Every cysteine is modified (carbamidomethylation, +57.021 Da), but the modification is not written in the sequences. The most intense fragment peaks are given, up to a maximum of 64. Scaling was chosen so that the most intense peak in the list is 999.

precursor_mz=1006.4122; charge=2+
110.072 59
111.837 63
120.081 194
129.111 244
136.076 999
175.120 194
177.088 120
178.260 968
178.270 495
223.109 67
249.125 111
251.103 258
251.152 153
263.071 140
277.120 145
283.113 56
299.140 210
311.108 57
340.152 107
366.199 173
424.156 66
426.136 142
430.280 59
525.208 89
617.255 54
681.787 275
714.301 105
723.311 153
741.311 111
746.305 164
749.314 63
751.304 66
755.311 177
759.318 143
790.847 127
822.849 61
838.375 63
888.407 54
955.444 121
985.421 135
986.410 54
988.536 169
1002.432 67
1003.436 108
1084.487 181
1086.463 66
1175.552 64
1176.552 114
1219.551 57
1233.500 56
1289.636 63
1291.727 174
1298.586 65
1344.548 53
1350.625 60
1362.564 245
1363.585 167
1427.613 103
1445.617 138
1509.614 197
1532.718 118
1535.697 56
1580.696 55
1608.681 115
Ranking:
1. FEM(ox)TPHPVEYDM(ox)YYSA (prob. 99%)
Chemical formula: C91H122N18O30S2
Calculated monoisotopic mass: 2010.8016 Da
Precursor error: +4.1 ppm
Matched intensity: 42%
Bonds covered: 10 of 15
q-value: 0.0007
Protein: Glutamine synthetase (glnA2, Q2K8F0)
Species: Rhizobium etli
Neutral mass: 2010.810 Da
Stretches of unproven order: F1-E2, P5-H6, P7-V8, Y10-D11, S15-A16
Fragment annotation:
* 110.072 = immonium H
* 120.081 = immonium F
* 136.076 = immonium Y
* 177.088 = y(2)
* 249.125 = a(2)
* 277.120 = b(2)
* 340.152 = y(3)
* 424.156 = b(3)
* 426.136 = int. YDM(ox)
* 525.208 = b(4)
* 681.787 = b(11) 2+
* 741.311 = b(6)-H2O
* 746.305 = b(12)-H2O 2+
* 751.304 = int. PVEYDM(ox)
* 755.311 = b(12) 2+
* 759.318 = b(6)
* 955.444 = b(8)
* 1084.487 = b(9)
* 1344.548 = b(11)-H2O
* 1362.564 = b(11)
* 1445.617 = b(12)-CH4SO
* 1509.614 = b(12)
* 1608.681 = b(13)-CH4SO

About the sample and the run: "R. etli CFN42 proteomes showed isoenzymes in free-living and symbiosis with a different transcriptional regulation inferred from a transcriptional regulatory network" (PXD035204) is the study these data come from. The sample was sourced from Rhizobium etli CFN 42. Sample details: strain: CFN42; material: bacteroids from root nodules; setting: symbiosis with Phaseolus vulgaris; time: 18 days post-inoculation. Cleaved with trypsin. MS/MS on LTQ, fragmentation by HCD.